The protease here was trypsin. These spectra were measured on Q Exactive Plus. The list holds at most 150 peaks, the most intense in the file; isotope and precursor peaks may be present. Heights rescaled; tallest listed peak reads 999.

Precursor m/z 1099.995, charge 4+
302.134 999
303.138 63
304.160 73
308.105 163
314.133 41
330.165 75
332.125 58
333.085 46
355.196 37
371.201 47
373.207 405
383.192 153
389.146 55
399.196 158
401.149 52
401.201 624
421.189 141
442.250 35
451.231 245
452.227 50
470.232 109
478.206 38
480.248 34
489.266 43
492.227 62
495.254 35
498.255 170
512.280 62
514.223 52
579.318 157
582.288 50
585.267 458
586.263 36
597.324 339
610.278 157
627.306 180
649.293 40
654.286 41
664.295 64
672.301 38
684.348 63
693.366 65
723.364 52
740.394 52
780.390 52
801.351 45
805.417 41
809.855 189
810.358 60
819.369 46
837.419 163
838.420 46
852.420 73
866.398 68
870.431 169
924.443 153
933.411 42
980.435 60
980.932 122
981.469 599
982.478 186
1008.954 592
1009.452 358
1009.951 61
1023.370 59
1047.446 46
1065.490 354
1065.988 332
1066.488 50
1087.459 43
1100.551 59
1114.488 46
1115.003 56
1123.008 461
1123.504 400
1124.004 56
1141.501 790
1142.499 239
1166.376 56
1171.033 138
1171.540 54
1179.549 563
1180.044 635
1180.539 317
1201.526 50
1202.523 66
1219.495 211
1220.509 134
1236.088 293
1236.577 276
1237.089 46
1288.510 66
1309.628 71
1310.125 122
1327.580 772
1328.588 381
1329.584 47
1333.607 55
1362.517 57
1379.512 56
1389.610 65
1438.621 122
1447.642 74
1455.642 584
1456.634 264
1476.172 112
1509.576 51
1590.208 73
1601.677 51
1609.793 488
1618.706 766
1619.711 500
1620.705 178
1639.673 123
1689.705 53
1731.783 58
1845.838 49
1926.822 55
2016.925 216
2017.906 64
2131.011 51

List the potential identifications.
1. ATEVPVSWDSFNNGDC[Carbamidomethyl]FILDLGNNIYQWC[Carbamidomethyl]GSGSNKFER [99%]

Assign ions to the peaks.
y2 at 304.160 | y3 at 451.231 | y4 at 579.318 | y5 at 693.366 | y6 at 780.390 | y7 at 837.419 | y8 at 924.443 | y9 at 981.469 | y10 at 1141.501 | y11 at 1327.580 | y11++ at 664.295 | y12 at 1455.642 | y13 at 1618.706 | y13++ at 809.855 | y14 at 1731.783 | y14++ at 866.398 | y15 at 1845.838 | y16++ at 980.435 | y17++ at 1008.954 | y18++ at 1065.490 | y19++ at 1123.008 | y20++ at 1179.549 | y21++ at 1236.088 | y22++ at 1309.628 | b3 at 302.134 | b4 at 401.201 | b5 at 498.255 | b6 at 597.324 | b7 at 684.348 | b8 at 870.431 | b12 at 1333.607 | b13 at 1447.642 | y12-NH3 at 1438.621 | y13-NH3++ at 801.351 | y19-NH3++ at 1114.488 | y20-NH3++ at 1171.033 | b4-H2O at 383.192 | b5-H2O at 480.248 | b8-H2O at 852.420 | b15-H2O at 1601.677 | a4 at 373.207 | int(C[Carbamidomethyl]F) at 308.105 | int(TEV) at 330.165 | int(GDC[Carbamidomethyl]) at 333.085 | int(SWD) at 389.146 | int(LGNN) at 399.196 | int(C[Carbamidomethyl]FI) at 421.189 | int(YQW) at 478.206 | int(FILD) at 489.266 | int(PVSWD) at 585.267 | int(PVSWDS) at 672.301 | b3 isotope at 303.138 | y13++ isotope at 810.358 | y7 isotope at 838.420 | y16++ isotope at 980.932 | y9 isotope at 982.478 | y17++ isotope at 1009.452 | y17++ 2nd isotope at 1009.951 | y18++ isotope at 1065.988 | y18++ 2nd isotope at 1066.488 | y19++ isotope at 1123.504 | y19++ 2nd isotope at 1124.004 | y10 isotope at 1142.499 | y20-NH3++ isotope at 1171.540 | y20++ isotope at 1180.044 | y20++ 2nd isotope at 1180.539 | y22++ isotope at 1310.125 | y11 isotope at 1328.588 | y11 2nd isotope at 1329.584 | y12 isotope at 1456.634 | y13 isotope at 1619.711 | y13 2nd isotope at 1620.705

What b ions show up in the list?
b3, b4, b5, b6, b7, b8, b12 and b13.

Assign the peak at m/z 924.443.
Ion: y8. m/z: 924.443. Corresponds to the last 8 residues (SGSNKFER), charge 1+.